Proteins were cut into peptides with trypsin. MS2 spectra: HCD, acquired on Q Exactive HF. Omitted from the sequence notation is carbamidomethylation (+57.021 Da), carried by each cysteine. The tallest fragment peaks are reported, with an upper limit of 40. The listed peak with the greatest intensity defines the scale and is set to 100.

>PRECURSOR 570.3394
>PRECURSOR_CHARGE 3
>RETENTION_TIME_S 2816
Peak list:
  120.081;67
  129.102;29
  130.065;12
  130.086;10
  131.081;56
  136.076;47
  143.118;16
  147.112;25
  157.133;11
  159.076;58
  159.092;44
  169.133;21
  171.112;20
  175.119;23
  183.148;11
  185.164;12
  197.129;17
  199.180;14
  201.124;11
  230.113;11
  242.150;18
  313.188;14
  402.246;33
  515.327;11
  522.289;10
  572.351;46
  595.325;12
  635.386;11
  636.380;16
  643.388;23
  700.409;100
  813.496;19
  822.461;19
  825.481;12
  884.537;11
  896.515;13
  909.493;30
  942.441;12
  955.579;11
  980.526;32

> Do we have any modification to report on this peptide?
No, there is none to report.

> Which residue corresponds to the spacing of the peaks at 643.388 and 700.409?
They sit 57.021 apart, and that matches glycine (G) (residue mass 57.021).

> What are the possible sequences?
LGAAIGASLAAIGAGIGIGR (confidence 99%)

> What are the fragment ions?
700.409: y8 | 572.351: y6 | 402.246: y4 | 643.388: y7 | 175.119: y1 | 171.112: b2 | 813.496: y9 | 242.150: b3 | 143.118: a2 | 313.188: b4 | 896.515: b11 | 825.481: b10 | 884.537: y10 | 515.327: y5

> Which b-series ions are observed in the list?
b2, b3, b4, b10 and b11.

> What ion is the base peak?
What appears at m/z 700.409 is y8, namely the last 8 residues (GAGIGIGR), charge 1+.

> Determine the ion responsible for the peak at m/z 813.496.
Peak at m/z 813.496, assigned y9: the last 9 residues (IGAGIGIGR), charge 1+.